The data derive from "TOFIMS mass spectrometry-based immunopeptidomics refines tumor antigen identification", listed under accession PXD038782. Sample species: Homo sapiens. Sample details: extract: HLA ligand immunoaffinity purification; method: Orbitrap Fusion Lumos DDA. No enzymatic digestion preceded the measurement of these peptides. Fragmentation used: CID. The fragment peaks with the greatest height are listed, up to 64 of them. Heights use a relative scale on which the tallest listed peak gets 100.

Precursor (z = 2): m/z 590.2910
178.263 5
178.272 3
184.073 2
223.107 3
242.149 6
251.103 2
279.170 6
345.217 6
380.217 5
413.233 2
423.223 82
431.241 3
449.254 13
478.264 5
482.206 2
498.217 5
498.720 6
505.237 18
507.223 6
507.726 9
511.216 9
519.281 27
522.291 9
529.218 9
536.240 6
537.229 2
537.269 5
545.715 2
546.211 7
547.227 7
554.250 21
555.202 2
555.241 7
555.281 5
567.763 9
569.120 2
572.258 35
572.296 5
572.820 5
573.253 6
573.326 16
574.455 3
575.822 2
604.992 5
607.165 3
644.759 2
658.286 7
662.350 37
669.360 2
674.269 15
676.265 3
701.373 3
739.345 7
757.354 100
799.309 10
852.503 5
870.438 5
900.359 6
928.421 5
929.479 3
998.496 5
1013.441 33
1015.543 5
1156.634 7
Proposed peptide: SYPYFVIQY [99%]
Modifications: none
Elemental formula: C60H78N10O15
Explained intensity: 35%
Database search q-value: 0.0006
Protein's organism: Homo sapiens
Measured neutral mass: 1178.567 Da
Labelled peaks:
423.223 → y3
522.291 → y4
669.360 → y5
929.479 → y7
251.103 → b2
511.216 → b4
658.286 → b5
757.354 → b6
870.438 → b7
998.496 → b8
739.345 → b6-18
223.107 → a2
Probably co-isolated: LYLEPQGTLF/2 at m/z 590.82, with y2 279.170, y3 380.217, b4 519.281, y6 662.350, b9 1015.543